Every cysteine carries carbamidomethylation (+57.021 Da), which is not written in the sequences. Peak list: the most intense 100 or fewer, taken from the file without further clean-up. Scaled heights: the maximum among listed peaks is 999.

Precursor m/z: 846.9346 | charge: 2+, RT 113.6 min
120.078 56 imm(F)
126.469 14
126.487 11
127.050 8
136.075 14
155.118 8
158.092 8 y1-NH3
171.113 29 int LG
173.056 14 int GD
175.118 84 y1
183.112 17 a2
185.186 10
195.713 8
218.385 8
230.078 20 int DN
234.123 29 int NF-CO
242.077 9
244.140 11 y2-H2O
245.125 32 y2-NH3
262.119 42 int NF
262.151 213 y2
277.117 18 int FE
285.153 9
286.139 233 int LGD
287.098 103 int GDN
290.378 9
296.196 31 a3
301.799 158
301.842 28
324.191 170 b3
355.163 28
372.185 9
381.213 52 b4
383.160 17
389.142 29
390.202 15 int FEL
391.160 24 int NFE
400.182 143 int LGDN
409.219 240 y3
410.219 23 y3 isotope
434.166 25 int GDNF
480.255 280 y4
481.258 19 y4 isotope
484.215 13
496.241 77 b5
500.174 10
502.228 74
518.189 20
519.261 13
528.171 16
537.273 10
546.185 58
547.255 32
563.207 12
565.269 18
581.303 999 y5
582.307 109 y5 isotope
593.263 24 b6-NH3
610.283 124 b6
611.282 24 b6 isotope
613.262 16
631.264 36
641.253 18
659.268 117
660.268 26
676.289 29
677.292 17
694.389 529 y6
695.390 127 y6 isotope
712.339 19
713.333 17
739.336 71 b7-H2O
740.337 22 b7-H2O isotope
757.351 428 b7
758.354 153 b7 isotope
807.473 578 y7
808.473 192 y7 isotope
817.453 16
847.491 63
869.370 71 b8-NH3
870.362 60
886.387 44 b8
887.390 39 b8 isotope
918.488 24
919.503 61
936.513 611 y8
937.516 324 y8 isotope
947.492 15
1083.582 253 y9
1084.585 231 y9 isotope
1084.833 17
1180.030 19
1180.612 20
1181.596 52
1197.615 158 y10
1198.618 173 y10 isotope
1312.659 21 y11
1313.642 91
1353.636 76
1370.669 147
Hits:
* [-17.0265]-QVLGDNFELITAFSR | near certain, 99%
Chemical formula: C77H117N19O24
Monoisotopic mass: 1691.8519 Da
Precursor mass error: +1.6 ppm
Cleavages seen: 12 of 14
Stretches of unproven order: Q1-L3

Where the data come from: organism=Sordaria macrospora. The sample: strain: R19027 (wild type); genotype: wild type; genome: PRJNA391581; material: mycelium; time: 7 days; medium: BMM liquid medium; method: trypsin digestion, pH 8. Cleavage enzyme: trypsin.